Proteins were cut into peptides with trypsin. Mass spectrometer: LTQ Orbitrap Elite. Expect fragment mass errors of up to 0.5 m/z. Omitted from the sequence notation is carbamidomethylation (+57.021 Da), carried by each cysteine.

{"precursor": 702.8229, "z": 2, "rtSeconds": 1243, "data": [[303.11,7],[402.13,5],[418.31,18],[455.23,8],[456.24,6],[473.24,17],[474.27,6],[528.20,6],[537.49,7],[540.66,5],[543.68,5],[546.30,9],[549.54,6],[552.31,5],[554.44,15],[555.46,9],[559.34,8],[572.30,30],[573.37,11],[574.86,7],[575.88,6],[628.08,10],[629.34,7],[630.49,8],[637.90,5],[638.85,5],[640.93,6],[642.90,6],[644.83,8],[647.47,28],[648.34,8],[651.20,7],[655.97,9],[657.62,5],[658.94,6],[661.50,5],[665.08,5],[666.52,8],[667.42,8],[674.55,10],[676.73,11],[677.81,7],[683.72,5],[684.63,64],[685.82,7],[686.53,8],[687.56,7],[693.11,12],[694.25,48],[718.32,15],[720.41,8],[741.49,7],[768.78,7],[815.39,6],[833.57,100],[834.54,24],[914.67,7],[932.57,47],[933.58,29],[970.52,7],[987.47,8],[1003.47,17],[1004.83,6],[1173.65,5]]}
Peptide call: DTANAVDATQDAGR
Estimated probability: 0.99
Chemical formula: C54H89N19O25
Theoretical neutral mass: 1403.6277 Da
Mass error: +2.5 ppm
Bonds covered: 10 of 13
Precursor neutral mass: 1403.631 Da
Ion assignments:
- 303.11: y_3
- 402.13: b_4
- 418.31: y_4
- 455.23: b_5-H2O
- 473.24: b_5
- 474.27: b_5 M+1
- 528.20: y_5-H2O
- 546.30: y_5
- 554.44: b_6-H2O
- 559.34: y_11^2
- 572.30: b_6
- 573.37: b_6 M+1
- 629.34: y_6-H2O
- 647.47: y_6
- 648.34: y_6 M+1
- 694.25: precursor-H2O^2
- 718.32: y_7
- 741.49: b_8-NH3
- 815.39: y_8-H2O
- 833.57: y_8
- 834.54: y_8 M+1
- 932.57: y_9
- 933.58: y_9 M+1
- 970.52: b_10-NH3
- 987.47: b_10
- 1003.47: y_10
- 1173.65: b_12